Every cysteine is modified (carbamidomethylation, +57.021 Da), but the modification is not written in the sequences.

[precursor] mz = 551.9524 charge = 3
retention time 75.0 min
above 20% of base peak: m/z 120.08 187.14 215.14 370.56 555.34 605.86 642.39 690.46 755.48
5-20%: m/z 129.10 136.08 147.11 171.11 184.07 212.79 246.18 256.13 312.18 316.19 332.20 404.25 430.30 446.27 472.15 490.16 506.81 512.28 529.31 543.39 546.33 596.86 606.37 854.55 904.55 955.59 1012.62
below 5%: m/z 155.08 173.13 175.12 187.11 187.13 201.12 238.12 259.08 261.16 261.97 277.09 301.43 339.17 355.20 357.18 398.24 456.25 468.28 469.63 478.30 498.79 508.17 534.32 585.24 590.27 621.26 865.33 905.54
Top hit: EM(ox)SGSLEDVFLAIVK
Estimated confidence: 0.99
Mods: oxidation on M2; Calculated monoisotopic mass: 1652.8331 Da; Precursor mass error: +1.4 ppm; Share of listed intensity explained: 18%; Cleavages seen: 10 of 14; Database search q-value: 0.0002; Observed mass: 1652.835 Da; Stretches of unproven order: E1-M2, S3-S5, A12-I13
Labelled peaks: 120.08 Imm-F | 690.46 y6 | 543.39 y5 | 430.30 y4 | 904.55 y8 | 490.16 b5-H2O | 246.18 y2 | 147.11 y1 | 129.10 y1-H2O | 621.26 b6 | 508.17 b5 | 277.09 b2 | 865.33 b8 | 259.08 b2-H2O

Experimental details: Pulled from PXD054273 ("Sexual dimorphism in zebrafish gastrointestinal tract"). organism=Danio rerio. Sample conditions: material: gastrointestinal tract. Peptides were generated by digestion with trypsin. The measurements used Q Exactive HF as the mass spectrometer and HCD for fragmentation.